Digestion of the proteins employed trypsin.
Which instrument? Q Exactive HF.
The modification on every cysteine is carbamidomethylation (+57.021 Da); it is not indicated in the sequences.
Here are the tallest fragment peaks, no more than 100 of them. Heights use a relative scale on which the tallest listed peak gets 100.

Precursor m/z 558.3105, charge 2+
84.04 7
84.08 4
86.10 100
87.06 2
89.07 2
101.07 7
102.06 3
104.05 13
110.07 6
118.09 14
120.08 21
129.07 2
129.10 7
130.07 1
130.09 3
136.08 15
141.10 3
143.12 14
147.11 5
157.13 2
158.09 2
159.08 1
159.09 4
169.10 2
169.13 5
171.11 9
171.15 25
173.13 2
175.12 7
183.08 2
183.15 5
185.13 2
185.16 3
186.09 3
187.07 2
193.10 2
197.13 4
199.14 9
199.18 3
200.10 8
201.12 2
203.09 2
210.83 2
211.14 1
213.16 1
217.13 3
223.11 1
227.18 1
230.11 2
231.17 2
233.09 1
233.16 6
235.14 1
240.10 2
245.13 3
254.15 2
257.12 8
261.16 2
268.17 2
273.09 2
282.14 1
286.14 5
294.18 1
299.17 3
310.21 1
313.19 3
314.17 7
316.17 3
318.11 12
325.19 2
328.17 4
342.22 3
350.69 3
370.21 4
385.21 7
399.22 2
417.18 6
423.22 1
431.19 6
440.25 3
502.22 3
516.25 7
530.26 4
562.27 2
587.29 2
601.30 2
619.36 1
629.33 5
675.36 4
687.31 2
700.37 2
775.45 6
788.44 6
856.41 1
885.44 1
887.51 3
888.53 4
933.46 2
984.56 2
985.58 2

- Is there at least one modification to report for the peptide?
  Nope.

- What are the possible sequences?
  VVDAMIAQGIV
Estimated confidence: near certain

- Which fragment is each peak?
  118.09 (y1) | 231.17 (y2) | 199.14 (b2) | 314.17 (b3) | 385.21 (b4) | 516.25 (b5) | 629.33 (b6) | 700.37 (b7) | 885.44 (b9) | 213.16 (y2-H2O) | 399.22 (y4-NH3) | 171.15 (a2) | 257.12 (int AQG) | 286.14 (int VDA) | 299.17 (int QGI) | 313.19 (int IAQ) | 316.17 (int AMI) | 318.11 (int DAM) | 370.21 (int IAQG) | 417.18 (int VDAM) | 431.19 (int DAMI) | 84.04 (Imm-Q-NH3) | 86.10 (Imm-L/I) | 101.07 (Imm-Q) | 104.05 (Imm-M)